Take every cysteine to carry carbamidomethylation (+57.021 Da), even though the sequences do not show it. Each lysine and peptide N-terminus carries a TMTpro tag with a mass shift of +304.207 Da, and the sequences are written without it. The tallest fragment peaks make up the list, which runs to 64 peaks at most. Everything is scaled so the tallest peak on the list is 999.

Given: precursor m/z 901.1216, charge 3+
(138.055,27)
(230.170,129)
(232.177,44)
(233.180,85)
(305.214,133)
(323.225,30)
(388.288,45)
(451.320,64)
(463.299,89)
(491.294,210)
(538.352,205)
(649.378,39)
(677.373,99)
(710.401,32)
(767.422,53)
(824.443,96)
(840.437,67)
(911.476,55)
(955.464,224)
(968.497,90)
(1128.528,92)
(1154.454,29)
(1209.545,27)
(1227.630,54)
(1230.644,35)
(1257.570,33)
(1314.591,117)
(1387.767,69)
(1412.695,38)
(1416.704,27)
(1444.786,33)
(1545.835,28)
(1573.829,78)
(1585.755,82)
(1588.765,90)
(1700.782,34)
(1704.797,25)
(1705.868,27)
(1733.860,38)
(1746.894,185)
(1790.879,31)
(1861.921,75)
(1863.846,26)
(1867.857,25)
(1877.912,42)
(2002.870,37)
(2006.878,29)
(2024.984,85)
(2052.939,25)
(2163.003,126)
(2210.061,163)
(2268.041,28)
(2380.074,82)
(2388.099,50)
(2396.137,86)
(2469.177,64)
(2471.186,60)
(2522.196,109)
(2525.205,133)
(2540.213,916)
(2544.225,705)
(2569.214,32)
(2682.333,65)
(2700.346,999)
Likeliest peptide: WWYDKGECGSGGGDSK
Estimated confidence: very strong
Modified residues: only the fixed ones; Formula: C101[13C]21H180N24[15N]6O36S; Theoretical neutral mass: 2700.3424 Da; Precursor error: +0.2 ppm; Share of listed intensity explained: 34%; Bonds covered: 14 of 15; Precursor neutral mass: 2700.343 Da; Residues whose order the peaks leave open: G13-D14
Peak labels: 955.464 = b4+, 491.294 = b1+, 538.352 = y2+, 1746.894 = y12+, 305.214 = tag ion, 1314.591 = y11+, 677.373 = b2+, 824.443 = y6+, 1128.528 = y9+, 968.497 = y8+, 463.299 = a1+, 2024.984 = y14+, 1573.829 = b7+, 1861.921 = y13+, 1387.767 = b5+, 840.437 = b3+, 451.320 = y1+, 911.476 = y7+, 767.422 = y5+, 1877.912 = b10+, 649.378 = a2+, 1733.860 = b8+, 1257.570 = y10+, 1444.786 = b6+, 710.401 = y4+, 1790.879 = b9+, 1545.835 = a7+, 1705.868 = a8+

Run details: Species sampled: Rattus norvegicus. Experimental condition: material: hippocampus; time: aged (70 weeks old at start); tmt mix: ethanol gavage and water gavage rats; fraction: 12. Protease for the digest: trypsin. The mass spectrometer used for acquisition was Q Exactive HF.